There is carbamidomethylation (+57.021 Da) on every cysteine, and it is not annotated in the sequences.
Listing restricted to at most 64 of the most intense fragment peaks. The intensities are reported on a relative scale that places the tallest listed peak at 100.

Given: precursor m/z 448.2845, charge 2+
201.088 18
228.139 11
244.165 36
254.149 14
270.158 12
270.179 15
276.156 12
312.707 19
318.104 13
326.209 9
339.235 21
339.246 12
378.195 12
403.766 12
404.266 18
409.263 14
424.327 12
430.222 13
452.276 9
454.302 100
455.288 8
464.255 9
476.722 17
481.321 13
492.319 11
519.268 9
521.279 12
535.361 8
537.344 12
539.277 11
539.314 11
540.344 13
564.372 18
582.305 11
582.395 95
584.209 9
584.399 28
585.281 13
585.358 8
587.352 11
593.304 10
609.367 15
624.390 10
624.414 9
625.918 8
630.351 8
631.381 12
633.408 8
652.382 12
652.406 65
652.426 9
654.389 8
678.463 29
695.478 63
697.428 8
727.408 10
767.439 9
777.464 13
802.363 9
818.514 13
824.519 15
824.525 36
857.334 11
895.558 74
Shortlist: {"AEIKPLPK": 0.99}
Elemental formula: C42H74N10O11
From protein: Imidazolonepropionase related amidohydrolase (CCNA_02050, A0A0H3C824)
Protein positions: 42-49
Taxon: Caulobacter vibrioides
Observed mass: 894.554 Da
Residues the ladder does not order: P7-K8
Annotation: 201.088 [b2]; 244.165 [y2]; 270.158 [b5^2]; 403.766 [y7-H2O^2]; 454.302 [y4]; 539.314 [b5]; 582.395 [y5]; 652.406 [b6]; 678.463 [y6-NH3]; 695.478 [y6]; 824.525 [y7]; 895.558 [parent]

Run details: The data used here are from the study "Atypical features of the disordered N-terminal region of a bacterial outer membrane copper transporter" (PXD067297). The sample was prepared from Caulobacter vibrioides NA1000. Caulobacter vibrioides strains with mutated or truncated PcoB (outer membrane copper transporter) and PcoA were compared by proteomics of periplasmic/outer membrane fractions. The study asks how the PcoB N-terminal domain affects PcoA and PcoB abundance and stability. Recorded for this sample: strain: NA1000; medium: PYE. The protein sample was treated with trypsin for digestion. Instrument used: timsTOF Pro.